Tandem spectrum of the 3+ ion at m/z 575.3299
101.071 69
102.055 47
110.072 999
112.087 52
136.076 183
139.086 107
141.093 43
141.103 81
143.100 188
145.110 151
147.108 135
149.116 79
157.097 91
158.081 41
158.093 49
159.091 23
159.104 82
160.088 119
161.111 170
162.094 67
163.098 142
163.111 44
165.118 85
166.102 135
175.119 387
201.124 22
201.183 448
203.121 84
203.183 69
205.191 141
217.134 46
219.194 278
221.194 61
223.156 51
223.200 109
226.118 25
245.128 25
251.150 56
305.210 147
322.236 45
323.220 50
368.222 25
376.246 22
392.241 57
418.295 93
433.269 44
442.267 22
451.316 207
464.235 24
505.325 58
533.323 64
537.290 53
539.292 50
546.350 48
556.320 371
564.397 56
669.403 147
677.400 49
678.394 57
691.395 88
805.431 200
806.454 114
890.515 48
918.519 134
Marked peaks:
ion	m/z
y1	175.119
y5	556.320
y6	669.403
y7	806.454
b1	392.241
b2	505.325
b4	691.395
b5	805.431
b6	918.519
y1-NH3	158.093
y5-NH3	539.292
Q immonium	101.071
H immonium	110.072
R-NH3 immonium	112.087
whole tag	305.210
Candidate peptides:
#1 [iTRAQ8plex]-SLADNLHLPQGVR (confident)
Chemical formula: C68[13C]7H126N23[15N]O22; Calculated monoisotopic mass: 1722.9684 Da; Share of listed intensity explained: 40%; Bonds covered: 8 of 12; Stretches of unproven order: A3-D4, P9-V12

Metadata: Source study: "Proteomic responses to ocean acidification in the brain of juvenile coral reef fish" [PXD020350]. Sample from Acanthochromis polyacanthus. The sample: material: whole brain; time: juvenile, 5 weeks old; extract: protein, tryptic peptides, SCX fractionated; mixed channels: control and elevated CO2 (short-term, long-term, inter-generational) for sensitive and tolerant parental phenotypes. Digestion of the proteins employed trypsin. Analysis was carried out on Q Exactive HF.